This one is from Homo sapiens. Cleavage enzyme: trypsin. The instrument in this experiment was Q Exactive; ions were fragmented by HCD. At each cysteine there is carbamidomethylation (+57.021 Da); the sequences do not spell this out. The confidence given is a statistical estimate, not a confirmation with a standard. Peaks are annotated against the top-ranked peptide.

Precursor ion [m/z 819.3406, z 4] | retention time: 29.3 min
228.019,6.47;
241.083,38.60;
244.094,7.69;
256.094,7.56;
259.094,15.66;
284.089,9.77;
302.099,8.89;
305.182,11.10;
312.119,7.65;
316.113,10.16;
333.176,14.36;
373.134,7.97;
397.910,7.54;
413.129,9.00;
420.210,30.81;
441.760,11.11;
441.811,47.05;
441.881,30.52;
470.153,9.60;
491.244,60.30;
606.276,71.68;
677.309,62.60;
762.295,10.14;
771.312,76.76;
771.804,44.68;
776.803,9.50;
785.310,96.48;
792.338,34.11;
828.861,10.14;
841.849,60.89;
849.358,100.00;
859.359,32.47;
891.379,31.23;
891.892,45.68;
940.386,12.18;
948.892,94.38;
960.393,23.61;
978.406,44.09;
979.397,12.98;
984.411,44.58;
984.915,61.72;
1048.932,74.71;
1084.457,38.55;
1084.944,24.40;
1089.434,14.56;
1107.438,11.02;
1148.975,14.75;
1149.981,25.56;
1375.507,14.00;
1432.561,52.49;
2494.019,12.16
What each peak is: internal EE-H2O = 241.083; internal GDA = 244.094; internal EE = 259.094; internal EGD-H2O = 284.089; internal EGD = 302.099; internal EEG = 316.113; y3 = 333.176; internal EGDA = 373.134; y4 = 420.210; y5 = 491.244; y6 = 606.276; y7 = 677.309; b14-NH3++ = 776.803; b14++ = 785.310; y8 = 792.338; b15++ = 841.849; y9 = 849.358; b8 = 859.359; b16++ = 891.379; b17-NH3++ = 940.386; b17++ = 948.892; y10-H2O = 960.393; y10 = 978.406; b18++ = 984.411; b18++ iso1 = 984.915; b19++ = 1048.932; b20++ = 1084.457; y11-H2O = 1089.434; y11 = 1107.438; b21++ = 1148.975; b12 = 1375.507; b13 = 1432.561
Best hit: SRGEQEGDEEEEGHIVDAEAEEGDADASDAK
P(correct): 0.99
Modified residues: none; Calculated monoisotopic mass: 3273.3301 Da; Mass error: +1.0 ppm; Explained intensity: 75%; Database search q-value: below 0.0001; Source protein: DNA-directed RNA polymerase I subunit RPA1 (POLR1A, O95602); Position in protein: 1386-1416; Neutral mass: 3273.333 Da